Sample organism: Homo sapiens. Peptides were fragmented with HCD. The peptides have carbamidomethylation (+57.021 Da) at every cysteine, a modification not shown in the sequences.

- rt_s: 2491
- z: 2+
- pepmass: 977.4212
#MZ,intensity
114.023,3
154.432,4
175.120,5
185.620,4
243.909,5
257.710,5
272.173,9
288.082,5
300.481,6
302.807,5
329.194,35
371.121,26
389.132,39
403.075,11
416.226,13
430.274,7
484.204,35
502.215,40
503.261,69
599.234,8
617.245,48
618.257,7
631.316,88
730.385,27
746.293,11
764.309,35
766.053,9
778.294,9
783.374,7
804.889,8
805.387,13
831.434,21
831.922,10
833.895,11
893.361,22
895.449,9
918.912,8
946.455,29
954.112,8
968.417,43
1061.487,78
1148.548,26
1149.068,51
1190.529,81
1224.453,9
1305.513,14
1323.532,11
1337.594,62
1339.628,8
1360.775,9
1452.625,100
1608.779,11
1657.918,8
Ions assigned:
  175.120 y1
  272.173 y2
  329.194 y3
  416.226 y4
  503.261 y5
  631.316 y6
  730.385 y7
  831.434 y8
  946.455 y9
  1061.487 y10
  1190.529 y11
  1337.594 y12
  1452.625 y13
  833.895 y15^2+
  288.082 b3
  389.132 b4
  502.215 b5
  617.245 b6
  764.309 b7
  893.361 b8
  1224.453 b11
  1323.532 b12
  371.121 b4-H2O
  484.204 b5-H2O
  599.234 b6-H2O
  746.293 b7-H2O
  1305.513 b12-H2O
  968.417 precursor-H2O^2+
Putative peptide: DGDTLDFEDDTVQSSGPR (0.99)
Calculated mass: 1952.8236 Da; Precursor error: +2.2 ppm; Matched intensity: 80%; Backbone bonds with an ion: 15 of 17; Organism: Homo sapiens; Neutral mass: 1952.828 Da; Order taken from the database: D1-D3